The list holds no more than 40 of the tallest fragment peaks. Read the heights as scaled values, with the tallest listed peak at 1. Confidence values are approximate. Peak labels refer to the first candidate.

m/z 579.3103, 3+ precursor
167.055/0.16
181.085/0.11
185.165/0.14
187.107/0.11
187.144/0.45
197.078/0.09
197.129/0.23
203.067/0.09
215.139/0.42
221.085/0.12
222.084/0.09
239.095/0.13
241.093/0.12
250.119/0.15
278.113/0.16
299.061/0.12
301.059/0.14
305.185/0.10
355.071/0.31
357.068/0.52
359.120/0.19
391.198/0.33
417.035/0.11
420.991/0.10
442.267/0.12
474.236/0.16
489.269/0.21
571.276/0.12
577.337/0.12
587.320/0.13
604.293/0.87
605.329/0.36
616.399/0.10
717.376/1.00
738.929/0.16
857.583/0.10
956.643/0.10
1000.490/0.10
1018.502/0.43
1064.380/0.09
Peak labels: a2 187.144 | b2-H2O 197.129 | int SD 203.067 | b2 215.139 | int NY-CO 250.119 | int NY 278.113 | int DEN 359.120 | int INY 391.198 | b4 442.267 | y4 489.269 | a5 577.337 | b5-H2O 587.320 | y5 604.293 | b5 605.329 | y6 717.376 | y9-H2O 1000.490 | y9 1018.502
Leading candidate: TLINYISDVIDENVK
Reliability: secure, 99%
Modifications: none
Molecular formula: C77H126N18O27
Precursor mass error: +2.9 ppm
Backbone bonds with an ion: 7 of 14
From protein: 3-ketoacyl-CoA synthase (EHI_112870, C4M9M6)
Residues: 342-356
Organism: Entamoeba histolytica

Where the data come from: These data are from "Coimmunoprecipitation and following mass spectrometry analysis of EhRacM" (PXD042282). Sample organism: Entamoeba histolytica HM-1:IMSS. Recorded for this sample: strain: HM-1:IMSS; material: trophozoites; genotype: HA-EhRacM overexpression; treatment: DSP crosslinking; medium: BIS medium; extract: anti-HA co-immunoprecipitation eluate. Proteins were subjected to digestion with trypsin. Note that the instrument was Orbitrap Fusion Lumos.